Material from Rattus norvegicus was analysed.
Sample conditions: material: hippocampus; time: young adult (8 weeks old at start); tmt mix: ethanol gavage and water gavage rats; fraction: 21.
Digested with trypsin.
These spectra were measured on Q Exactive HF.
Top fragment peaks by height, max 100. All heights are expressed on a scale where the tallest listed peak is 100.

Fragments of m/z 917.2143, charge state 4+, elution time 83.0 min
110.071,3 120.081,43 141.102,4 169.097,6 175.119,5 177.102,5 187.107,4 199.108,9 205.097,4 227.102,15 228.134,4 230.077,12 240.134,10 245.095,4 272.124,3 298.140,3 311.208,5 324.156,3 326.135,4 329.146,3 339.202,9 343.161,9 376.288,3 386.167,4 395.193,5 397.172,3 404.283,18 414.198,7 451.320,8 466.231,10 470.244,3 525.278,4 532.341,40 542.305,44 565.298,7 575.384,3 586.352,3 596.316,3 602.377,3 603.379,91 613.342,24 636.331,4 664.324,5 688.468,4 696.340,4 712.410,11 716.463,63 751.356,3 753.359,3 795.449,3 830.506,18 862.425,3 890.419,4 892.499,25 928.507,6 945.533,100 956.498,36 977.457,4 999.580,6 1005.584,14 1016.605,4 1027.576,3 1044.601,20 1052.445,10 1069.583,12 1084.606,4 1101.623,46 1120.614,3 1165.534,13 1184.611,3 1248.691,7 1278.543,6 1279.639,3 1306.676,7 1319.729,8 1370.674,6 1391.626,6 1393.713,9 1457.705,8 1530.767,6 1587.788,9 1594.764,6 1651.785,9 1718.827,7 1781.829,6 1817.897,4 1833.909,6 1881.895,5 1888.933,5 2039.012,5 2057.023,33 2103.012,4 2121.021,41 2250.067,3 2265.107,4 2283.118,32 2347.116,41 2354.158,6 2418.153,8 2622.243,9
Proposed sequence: [+304.2071]-VQALNDVGFAPEPAAVMGHSGEDLPM[+15.9949]VAPGNVR, 99%
PTMs: a TMTpro tag on the N-terminus and oxidation on M26
Calculated monoisotopic mass: 3664.8302 Da
Share of listed intensity explained: 90%
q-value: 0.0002
Measured neutral mass: 3664.828 Da
Residues the ladder does not order: P13-A15, V16-M17, G21-E22, P25-M26, P29-V32
What each peak is:
imm(H) 110.071
imm(F) 120.081
internal AP-CO 141.102
internal AP 169.097
y1 175.119
internal GF-CO 177.102
internal PE-CO 199.108
internal GF 205.097
internal PE 227.102
internal LN 228.134
internal ND 230.077
internal PAA 240.134
internal PM[+15.9949] 245.095
internal DVG 272.124
internal APE 298.140
internal PEP 324.156
internal NDV 329.146
internal PAAV 339.202
internal LND 343.161
a1 376.288
internal NDVG 386.167
internal APEP 395.193
b1 404.283
internal ALND 414.198
internal PEPAA 466.231
y9-NH3++ 470.244
y5-NH3 525.278
b2 532.341
y5 542.305
internal PEPAAV 565.298
a3 575.384
b3-NH3 586.352
y6-NH3 596.316
b3 603.379
y6 613.342
a4 688.468
y7 712.410
b4 716.463
y8-CH4SO 795.449
b5 830.506
y9-CH4SO 892.499
b6-NH3 928.507
b6 945.533
y9 956.498
y10-CH4SO 1005.584
a7 1016.605
b7-NH3 1027.576
b7 1044.601
y10 1069.583
b8 1101.623
y11-CH4SO 1120.614
y11 1184.611
b9 1248.691
y13-CH4SO 1306.676
b10 1319.729
y13 1370.674
y14-CH4SO 1393.713
y14 1457.705
y15-CH4SO 1530.767
y16-CH4SO 1587.788
y15 1594.764
y16 1651.785
y17-CH4SO 1718.827
y18-CH4SO 1817.897
y18 1881.895
y19-CH4SO 1888.933
y21-CH4SO 2057.023
y21-H2O 2103.012
y21 2121.021
y22 2250.067
y23-CH4SO 2283.118
y23 2347.116
y24-CH4SO 2354.158
y24 2418.153
y26 2622.243